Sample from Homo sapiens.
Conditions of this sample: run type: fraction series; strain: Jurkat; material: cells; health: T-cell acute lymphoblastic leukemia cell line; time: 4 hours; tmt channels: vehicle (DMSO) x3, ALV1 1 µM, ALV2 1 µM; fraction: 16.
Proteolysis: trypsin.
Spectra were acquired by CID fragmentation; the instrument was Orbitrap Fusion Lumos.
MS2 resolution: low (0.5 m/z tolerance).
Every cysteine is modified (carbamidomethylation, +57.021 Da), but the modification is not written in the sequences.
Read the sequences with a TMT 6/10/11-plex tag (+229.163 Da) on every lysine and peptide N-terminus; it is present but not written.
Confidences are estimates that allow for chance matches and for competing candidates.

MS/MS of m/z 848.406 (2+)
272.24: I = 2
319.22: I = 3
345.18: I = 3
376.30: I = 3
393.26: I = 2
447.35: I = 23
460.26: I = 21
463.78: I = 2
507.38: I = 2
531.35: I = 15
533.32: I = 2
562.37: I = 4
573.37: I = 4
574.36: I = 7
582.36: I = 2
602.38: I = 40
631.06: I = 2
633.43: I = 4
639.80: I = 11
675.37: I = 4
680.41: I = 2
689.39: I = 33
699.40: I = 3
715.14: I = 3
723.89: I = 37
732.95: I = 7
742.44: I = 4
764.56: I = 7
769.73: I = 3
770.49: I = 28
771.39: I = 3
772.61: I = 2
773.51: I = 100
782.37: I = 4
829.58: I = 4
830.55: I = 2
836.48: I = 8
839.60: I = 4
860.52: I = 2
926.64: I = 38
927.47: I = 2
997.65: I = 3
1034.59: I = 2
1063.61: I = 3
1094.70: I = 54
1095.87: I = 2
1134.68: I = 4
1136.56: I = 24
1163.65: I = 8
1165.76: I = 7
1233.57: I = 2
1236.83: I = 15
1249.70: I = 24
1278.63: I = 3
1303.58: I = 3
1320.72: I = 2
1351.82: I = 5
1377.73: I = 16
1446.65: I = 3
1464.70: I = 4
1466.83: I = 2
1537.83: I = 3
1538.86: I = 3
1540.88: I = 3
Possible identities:
#1 YNTGGNPTEDVSVN (0.90)
Modifications: only the fixed ones
Molecular formula: C68[13C]4H111N18[15N]O28
Calculated mass: 1694.7950 Da
Backbone bonds with an ion: 8 of 13
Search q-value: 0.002
Taxon: Homo sapiens
Order taken from the database: T3-N6, P7-T8, V13-N14
Marked peaks: 319.22 -> y3, 393.26 -> b1, 507.38 -> b2, 533.32 -> y5, 836.48 -> b6, 839.60 -> precursor-H2O^2+, 860.52 -> y8, 1034.59 -> b8, 1163.65 -> b9, 1278.63 -> b10, 1303.58 -> y13, 1377.73 -> b11, 1446.65 -> b12-H2O, 1464.70 -> b12